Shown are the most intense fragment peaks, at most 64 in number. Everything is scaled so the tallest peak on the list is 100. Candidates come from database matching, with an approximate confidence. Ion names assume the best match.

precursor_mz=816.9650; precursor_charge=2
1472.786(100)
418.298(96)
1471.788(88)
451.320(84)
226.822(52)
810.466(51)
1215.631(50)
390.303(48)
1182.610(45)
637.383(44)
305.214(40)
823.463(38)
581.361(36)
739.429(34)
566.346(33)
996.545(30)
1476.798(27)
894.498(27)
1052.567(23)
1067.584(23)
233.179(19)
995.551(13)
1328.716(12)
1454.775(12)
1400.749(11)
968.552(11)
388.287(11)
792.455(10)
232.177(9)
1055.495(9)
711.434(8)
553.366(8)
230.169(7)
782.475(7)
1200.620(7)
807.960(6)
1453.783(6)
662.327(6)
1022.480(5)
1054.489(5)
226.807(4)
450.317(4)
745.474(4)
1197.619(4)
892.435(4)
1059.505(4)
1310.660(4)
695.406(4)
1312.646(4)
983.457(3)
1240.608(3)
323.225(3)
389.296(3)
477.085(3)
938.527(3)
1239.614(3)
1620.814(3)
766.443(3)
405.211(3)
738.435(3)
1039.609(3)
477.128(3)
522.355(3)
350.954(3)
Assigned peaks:
y1	451.320
y2	566.346
y3	637.383
y4	823.463
y5	894.498
y6	995.551
y7	1052.567
y8	1215.631
b1	418.298
b2	581.361
b4	739.429
b5	810.466
b6	996.545
b7	1067.584
b8	1182.610
y8-H2O	1197.619
b5-H2O	792.455
a1	390.303
a2	553.366
a4	711.434
a5	782.475
a6	968.552
prec-H2O++	807.960
intact tag	305.214
Proposed peptide: (+304.21)-IYGTAWADK(+304.21) (confidence 99%)
Modified residues: a TMTpro tag on the N-terminus and a TMTpro tag on K9 | Molecular formula: C64[13C]14H119N13[15N]4O20 | Monoisotopic mass: 1631.9168 Da | Share of listed intensity explained: 63%

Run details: Proteins were proteolysed with trypsin. Acquired on Orbitrap Fusion Lumos.